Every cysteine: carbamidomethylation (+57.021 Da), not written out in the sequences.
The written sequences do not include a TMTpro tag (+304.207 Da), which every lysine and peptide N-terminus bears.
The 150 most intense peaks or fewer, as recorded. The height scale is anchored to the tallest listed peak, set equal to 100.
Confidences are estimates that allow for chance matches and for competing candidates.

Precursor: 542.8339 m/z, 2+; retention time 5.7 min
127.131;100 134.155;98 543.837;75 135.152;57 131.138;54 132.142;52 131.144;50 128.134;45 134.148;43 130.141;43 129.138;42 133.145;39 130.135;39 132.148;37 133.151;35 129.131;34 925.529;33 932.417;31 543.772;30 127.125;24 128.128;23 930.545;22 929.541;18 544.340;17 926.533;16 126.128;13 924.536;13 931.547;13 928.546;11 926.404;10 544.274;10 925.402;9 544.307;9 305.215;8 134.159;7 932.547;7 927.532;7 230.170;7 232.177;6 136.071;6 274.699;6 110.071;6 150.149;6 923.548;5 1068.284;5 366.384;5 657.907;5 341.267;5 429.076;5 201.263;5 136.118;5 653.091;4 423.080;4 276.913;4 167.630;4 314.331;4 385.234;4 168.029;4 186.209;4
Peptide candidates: unknown
Neutral mass: 1083.653 Da

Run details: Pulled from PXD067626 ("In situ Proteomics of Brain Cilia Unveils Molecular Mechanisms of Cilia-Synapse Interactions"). Sample: Mus musculus. Sample conditions: extract: streptavidin-enriched biotinylated proteins; fraction: fraction 5. The digesting enzyme was trypsin. The data were collected using HCD fragmentation.